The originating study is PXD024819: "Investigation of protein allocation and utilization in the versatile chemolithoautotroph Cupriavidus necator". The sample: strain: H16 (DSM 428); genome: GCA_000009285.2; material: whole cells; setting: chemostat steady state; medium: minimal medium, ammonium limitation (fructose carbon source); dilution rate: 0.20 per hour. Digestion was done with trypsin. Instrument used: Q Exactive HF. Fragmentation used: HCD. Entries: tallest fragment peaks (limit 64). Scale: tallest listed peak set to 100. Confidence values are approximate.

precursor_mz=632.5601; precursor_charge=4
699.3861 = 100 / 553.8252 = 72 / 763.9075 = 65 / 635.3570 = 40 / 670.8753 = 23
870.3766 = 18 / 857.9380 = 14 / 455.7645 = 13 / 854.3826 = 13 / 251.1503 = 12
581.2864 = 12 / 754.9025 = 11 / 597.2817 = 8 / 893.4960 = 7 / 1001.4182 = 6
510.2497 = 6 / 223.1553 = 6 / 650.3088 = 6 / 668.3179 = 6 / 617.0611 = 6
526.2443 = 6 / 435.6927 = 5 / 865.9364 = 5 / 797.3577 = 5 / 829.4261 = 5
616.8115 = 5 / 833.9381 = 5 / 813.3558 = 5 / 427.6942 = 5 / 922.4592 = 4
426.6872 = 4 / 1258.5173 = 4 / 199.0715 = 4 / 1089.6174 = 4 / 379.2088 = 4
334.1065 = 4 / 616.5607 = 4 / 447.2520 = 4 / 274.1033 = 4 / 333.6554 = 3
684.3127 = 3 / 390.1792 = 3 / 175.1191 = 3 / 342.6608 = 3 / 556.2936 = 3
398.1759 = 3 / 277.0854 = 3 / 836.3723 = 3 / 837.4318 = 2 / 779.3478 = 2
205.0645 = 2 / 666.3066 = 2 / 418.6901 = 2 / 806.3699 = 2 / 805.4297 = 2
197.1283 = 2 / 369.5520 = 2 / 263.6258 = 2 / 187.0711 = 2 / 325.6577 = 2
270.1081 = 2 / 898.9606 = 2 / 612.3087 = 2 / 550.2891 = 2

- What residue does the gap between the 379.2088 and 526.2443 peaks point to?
  Between the peaks lies a gap of 147.0355, matching methionine (M) with oxidation, for which the residue mass is 147.0354.

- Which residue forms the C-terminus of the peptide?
  R, arginine.

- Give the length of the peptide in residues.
  24 amino acid residues.

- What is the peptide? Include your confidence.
  HLAGM[Oxidation]ASEGMEGAYPVPLRSPQGR (very likely)

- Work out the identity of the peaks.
  175.1191 -> y1, 455.7645 -> y8++, 553.8252 -> y10++, 369.5520 -> y10+++, 635.3570 -> y11++, 670.8753 -> y12++, 699.3861 -> y13++, 763.9075 -> y14++, 829.4261 -> y15++, 857.9380 -> y16++, 922.4592 -> y17++, 251.1503 -> b2, 379.2088 -> b4, 526.2443 -> b5, 263.6258 -> b5++, 597.2817 -> b6, 684.3127 -> b7, 342.6608 -> b7++, 813.3558 -> b8, 870.3766 -> b9, 435.6927 -> b9++, 1001.4182 -> b10, 1258.5173 -> b13, 893.4960 -> y8-NH3, 447.2520 -> y8-NH3++, 1089.6174 -> y10-NH3, 754.9025 -> y14-H2O++, 666.3066 -> b7-H2O, 333.6554 -> b7-H2O++, 398.1759 -> b8-H2O++, 426.6872 -> b9-H2O++, 223.1553 -> a2, 616.5607 -> precursor-CH4SO++++, 187.0711 -> internal EG, 197.1283 -> internal PV, 205.0645 -> internal GM[Oxidation], 274.1033 -> internal SEG, 616.8115 -> precursor-CH4SO++++ iso1, 617.0611 -> precursor-CH4SO++++ iso2

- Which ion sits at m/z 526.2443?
  The signal at m/z 526.2443 is annotated b5: the first 5 residues (HLAGM), charge 1+.